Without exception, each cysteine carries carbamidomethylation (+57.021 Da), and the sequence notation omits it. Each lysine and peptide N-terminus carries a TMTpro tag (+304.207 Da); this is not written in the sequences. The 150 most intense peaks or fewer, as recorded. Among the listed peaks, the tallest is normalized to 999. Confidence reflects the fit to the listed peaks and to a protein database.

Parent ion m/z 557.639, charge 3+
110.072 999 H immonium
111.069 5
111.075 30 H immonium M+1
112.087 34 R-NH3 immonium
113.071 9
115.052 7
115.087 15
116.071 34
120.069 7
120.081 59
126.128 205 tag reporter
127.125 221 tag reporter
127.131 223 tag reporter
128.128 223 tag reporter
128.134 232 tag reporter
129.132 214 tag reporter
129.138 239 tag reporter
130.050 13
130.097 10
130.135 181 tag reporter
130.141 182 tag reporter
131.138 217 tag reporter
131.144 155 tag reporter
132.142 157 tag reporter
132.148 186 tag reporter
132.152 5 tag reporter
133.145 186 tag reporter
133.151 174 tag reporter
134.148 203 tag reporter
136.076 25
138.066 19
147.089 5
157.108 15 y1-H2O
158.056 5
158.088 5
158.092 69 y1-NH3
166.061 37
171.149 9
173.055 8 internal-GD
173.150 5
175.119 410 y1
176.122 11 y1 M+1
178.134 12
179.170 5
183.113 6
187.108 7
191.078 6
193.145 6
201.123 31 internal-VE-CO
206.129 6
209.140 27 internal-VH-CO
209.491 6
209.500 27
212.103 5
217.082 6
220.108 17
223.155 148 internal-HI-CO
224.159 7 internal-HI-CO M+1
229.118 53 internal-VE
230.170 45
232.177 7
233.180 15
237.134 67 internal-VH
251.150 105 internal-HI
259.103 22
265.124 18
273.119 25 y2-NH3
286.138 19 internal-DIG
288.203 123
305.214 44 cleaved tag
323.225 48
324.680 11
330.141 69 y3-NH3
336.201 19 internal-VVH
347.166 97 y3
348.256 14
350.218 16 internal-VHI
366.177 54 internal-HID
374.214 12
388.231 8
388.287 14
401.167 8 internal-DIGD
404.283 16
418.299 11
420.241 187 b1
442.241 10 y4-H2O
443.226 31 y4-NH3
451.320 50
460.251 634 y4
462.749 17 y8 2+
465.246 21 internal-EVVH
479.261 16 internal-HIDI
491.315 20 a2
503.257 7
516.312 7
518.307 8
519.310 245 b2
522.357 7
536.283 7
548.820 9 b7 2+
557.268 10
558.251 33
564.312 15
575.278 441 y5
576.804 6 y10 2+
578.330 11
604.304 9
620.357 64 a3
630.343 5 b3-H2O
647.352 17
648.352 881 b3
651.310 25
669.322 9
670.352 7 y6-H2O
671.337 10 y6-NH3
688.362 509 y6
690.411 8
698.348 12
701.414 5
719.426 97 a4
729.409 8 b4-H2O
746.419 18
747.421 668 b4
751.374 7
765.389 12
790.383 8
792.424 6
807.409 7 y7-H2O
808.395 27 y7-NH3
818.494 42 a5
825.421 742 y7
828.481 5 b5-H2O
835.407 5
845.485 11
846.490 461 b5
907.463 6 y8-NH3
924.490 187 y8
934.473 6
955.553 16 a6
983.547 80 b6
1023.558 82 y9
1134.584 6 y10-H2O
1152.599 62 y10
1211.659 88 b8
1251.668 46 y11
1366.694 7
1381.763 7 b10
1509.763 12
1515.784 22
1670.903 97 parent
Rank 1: DVEVVHIDIGDR - very high, 99%
Modified residues: only the fixed ones | Chemical formula: C66[13C]7H120N18[15N]2O24 | Intensity explained: 91% | Backbone bonds with an ion: 11 of 11 | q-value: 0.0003 | From protein: Phosphatidylinositol transfer protein beta isoform-like (LOC103049866, A0A9F2QVV2) | Organism: Python bivittatus | Order taken from the database: none

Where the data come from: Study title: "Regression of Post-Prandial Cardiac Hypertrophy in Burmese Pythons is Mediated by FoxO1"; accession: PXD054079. The origin of the sample is Python bivittatus. Sample conditions: material: heart ventricle tissue; mixed: pooled feeding timepoints (TMT multiplex). The protease used was trypsin. Mass spectrometer used: Q Exactive HF-X. Fragment m/z values are singly charged equivalents where a charge could be assigned, and as recorded otherwise.